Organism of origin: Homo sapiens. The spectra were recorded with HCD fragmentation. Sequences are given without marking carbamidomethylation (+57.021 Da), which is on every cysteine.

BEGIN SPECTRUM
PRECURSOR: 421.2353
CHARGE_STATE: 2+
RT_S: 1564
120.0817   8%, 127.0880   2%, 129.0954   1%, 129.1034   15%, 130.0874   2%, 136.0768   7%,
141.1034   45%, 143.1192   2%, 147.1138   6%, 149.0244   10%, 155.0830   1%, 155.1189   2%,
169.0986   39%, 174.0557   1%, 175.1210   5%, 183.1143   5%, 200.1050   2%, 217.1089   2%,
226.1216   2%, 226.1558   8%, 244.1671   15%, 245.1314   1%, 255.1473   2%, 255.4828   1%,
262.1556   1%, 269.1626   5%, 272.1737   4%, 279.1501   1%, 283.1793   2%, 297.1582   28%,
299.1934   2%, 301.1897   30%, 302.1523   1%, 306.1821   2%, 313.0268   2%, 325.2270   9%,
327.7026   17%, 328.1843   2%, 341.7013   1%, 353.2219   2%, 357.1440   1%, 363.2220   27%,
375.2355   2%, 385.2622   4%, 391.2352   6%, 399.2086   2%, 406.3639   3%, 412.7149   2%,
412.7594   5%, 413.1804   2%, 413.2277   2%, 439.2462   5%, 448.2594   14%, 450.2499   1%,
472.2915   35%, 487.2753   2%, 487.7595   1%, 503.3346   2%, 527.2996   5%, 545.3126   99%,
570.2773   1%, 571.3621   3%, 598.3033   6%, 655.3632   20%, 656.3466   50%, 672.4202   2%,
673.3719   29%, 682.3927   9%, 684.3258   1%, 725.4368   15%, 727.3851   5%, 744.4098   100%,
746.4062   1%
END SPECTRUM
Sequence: PAQPFGPK (prob. 99%)
Mods: none
Elemental formula: C40H60N10O10
Share of listed intensity explained: 69%
Bonds covered: 7 of 7
From protein: ETS translocation variant 4 (ETV4, P43268)
Protein positions: 472-479
Taxon: Homo sapiens
Precursor neutral mass: 840.456 Da
Peak assignments: 120.08 = F immonium, 127.09 = internal GP-CO, 129.10 = y(1)-H2O, 130.09 = y(1)-NH3, 141.10 = a(2), 147.11 = y(1), 155.08 = internal GP, 169.10 = b(2), 200.11 = internal AQ, 226.12 = internal QP, 226.16 = y(2)-H2O, 244.17 = y(2), 245.13 = internal PF, 269.16 = a(3), 279.15 = b(3)-H2O, 283.18 = y(3)-H2O, 297.16 = b(3), 301.19 = y(3), 302.15 = internal PFG, 399.21 = internal PFGP, 448.26 = y(4), 545.31 = y(5), 598.30 = b(6), 656.35 = y(6)-NH3, 673.37 = y(6), 727.39 = y(7)-NH3, 744.41 = y(7)